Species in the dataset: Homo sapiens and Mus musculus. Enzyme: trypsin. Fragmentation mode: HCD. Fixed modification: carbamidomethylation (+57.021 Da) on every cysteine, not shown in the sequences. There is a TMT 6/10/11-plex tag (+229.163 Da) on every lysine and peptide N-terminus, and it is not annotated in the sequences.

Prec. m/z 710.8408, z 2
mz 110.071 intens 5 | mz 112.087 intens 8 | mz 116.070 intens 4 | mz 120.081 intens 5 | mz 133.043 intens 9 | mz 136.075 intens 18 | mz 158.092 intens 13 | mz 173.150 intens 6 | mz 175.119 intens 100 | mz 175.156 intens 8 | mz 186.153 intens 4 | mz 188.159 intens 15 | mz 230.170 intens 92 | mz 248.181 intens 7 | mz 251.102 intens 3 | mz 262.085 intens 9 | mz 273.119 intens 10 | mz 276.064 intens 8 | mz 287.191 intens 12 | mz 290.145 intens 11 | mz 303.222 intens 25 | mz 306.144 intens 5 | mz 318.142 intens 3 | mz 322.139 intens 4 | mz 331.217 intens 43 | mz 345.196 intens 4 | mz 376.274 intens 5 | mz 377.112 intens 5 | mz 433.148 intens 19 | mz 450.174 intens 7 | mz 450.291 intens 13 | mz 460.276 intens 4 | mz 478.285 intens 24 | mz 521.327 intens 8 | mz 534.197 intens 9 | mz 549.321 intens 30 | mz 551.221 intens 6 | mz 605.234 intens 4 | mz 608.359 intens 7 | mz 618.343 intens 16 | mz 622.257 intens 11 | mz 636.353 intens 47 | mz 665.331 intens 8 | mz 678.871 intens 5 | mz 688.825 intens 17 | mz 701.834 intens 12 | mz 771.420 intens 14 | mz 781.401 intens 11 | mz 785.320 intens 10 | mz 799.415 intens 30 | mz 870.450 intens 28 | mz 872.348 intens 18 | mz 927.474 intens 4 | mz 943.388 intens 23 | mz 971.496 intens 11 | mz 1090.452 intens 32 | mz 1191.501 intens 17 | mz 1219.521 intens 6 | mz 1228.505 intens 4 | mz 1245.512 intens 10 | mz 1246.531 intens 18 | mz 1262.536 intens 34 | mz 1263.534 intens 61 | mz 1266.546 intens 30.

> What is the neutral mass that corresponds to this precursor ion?
That works out to 1419.667 Da: (m/z − 1.00728) × 2.

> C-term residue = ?
The residue is arginine (R).

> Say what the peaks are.
imm(R-NH3) at 112.087 | imm(F) at 120.081 | imm(C(cam)) at 133.043 | imm(Y) at 136.075 | y1-NH3 at 158.092 | y1 at 175.119 | cleaved tag at 230.170 | int SY at 251.102 | int TC at 262.085 | y2-NH3 at 273.119 | int CD at 276.064 | y2 at 290.145 | a1 at 303.222 | int FAS at 306.144 | int ASY at 322.139 | b1 at 331.217 | int TCD at 377.112 | y3-NH3 at 433.148 | y3 at 450.174 | a2 at 450.291 | b2-H2O at 460.276 | b2 at 478.285 | a3 at 521.327 | y4-NH3 at 534.197 | b3 at 549.321 | y4 at 551.221 | y5-NH3 at 605.234 | a4 at 608.359 | b4-H2O at 618.343 | y5 at 622.257 | b4 at 636.353 | precursor-H2O^2 at 701.834 | a5 at 771.420 | b5-H2O at 781.401 | y6 at 785.320 | b5 at 799.415 | b6 at 870.450 | y7 at 872.348 | y8 at 943.388 | b7 at 971.496 | y9 at 1090.452

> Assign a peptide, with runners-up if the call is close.
TFASYATCDR
Certainty: 0.99